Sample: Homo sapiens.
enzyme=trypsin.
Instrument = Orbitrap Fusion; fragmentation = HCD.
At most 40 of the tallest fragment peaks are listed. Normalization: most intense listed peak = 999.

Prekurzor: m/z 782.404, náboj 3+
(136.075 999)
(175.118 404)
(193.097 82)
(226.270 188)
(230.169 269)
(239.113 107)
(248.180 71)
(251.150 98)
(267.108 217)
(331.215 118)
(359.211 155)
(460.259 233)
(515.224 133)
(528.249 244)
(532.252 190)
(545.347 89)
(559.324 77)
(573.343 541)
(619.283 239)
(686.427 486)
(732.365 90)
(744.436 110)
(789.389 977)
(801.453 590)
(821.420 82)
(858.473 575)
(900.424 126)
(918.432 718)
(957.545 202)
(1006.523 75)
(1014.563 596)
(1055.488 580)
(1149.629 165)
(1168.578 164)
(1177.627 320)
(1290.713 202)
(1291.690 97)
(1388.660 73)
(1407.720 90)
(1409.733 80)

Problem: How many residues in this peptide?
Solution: 19 residues.

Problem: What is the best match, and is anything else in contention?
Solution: [TMT6plex]-ETLLN[Deamidated]GVGYLHEGLSPMER (confidence 99%)

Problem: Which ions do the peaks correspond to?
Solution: 136.075 Imm-Y; 175.118 y1; 230.169 intact tag; 239.113 internal HE-CO; 251.150 internal LH; 267.108 internal HE; 331.215 a1; 359.211 b1; 460.259 b2; 515.224 y4-NH3; 528.249 y9++; 532.252 y4; 545.347 a3; 573.343 b3; 619.283 y5; 686.427 b4; 732.365 y6; 789.389 y7; 801.453 b5; 858.473 b6; 900.424 y8-H2O; 918.432 y8; 957.545 b7; 1014.563 b8; 1055.488 y9; 1149.629 a9; 1168.578 y10; 1177.627 b9; 1290.713 b10; 1388.660 y12

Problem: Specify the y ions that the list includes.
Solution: y1, y4, y5, y6, y7, y8, y9, y10 and y12.

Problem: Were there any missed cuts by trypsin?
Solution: There are none.